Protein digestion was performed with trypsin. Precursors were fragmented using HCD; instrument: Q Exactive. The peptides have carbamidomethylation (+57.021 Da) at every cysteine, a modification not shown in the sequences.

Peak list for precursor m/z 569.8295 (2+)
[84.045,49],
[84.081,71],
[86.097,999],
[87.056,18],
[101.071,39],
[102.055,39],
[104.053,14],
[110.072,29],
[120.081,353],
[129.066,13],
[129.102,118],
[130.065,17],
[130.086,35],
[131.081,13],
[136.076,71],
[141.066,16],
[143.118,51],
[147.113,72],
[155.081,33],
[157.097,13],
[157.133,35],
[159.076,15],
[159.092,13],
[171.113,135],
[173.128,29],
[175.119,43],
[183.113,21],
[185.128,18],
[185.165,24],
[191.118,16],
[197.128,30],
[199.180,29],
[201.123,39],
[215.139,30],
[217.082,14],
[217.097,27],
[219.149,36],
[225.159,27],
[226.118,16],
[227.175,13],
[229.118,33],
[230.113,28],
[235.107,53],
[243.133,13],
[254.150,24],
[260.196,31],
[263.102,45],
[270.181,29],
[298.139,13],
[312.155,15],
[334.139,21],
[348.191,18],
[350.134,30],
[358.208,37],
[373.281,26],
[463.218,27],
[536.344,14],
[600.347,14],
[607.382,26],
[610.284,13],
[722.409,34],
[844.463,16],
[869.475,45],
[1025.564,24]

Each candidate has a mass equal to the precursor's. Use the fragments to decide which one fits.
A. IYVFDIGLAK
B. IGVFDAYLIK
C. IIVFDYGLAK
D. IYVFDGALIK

IGVFDAYLIK, listed as B.

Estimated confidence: confident
Peak labels:
84.081  K-NH3 immonium
86.097  L/I immonium
120.081  F immonium
129.102  y1-H2O
130.086  y1-NH3
136.076  Y immonium
143.118  a2
147.113  y1
157.097  internal GV
171.113  b2
199.180  internal LI-CO
227.175  internal LI
235.107  internal AY
260.196  y2
263.102  internal FD
270.181  b3
334.139  internal FDA
348.191  internal AYL
350.134  internal DAY
373.281  y3
463.218  internal DAYL
536.344  y4
607.382  y5
722.409  y6
869.475  y7
1025.564  y9